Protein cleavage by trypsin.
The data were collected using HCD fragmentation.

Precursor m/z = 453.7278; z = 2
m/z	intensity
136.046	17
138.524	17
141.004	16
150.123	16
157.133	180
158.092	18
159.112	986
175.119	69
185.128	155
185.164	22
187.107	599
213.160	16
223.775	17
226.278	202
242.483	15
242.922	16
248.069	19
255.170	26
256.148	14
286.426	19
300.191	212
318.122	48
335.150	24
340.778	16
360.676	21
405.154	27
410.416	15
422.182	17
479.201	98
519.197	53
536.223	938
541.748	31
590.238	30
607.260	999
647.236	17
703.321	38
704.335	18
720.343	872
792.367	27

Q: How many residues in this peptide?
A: 9 amino acid residues.

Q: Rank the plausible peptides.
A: SVLAGGSC[Carbamidomethyl]R
Match confidence: 0.99

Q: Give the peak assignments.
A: 157.133 int LA-CO, 158.092 y1-NH3, 159.112 a2, 175.119 y1, 185.128 int LA, 185.164 int VL-CO, 187.107 b2, 213.160 int VL, 248.069 int SC[Carbamidomethyl], 300.191 b3, 318.122 y2-NH3, 335.150 y2, 360.676 y7 2+, 405.154 y3-NH3, 422.182 y3, 479.201 y4, 519.197 y5-NH3, 536.223 y5, 590.238 y6-NH3, 607.260 y6, 703.321 y7-NH3, 720.343 y7

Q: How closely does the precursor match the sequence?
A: m/z (calc) = 453.7267; error = +2.4 ppm.

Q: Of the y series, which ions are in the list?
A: y1, y2, y3, y4, y5, y6 and y7.

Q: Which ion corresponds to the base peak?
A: Ion y6 is the peak at m/z 607.260: the last 6 residues (AGGSCR), charge 1+.

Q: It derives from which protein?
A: Keratin, type I cytoskeletal 14 (KRT14, P02533, Homo sapiens), residues 33 to 41; number of other genes with the same peptide: 1.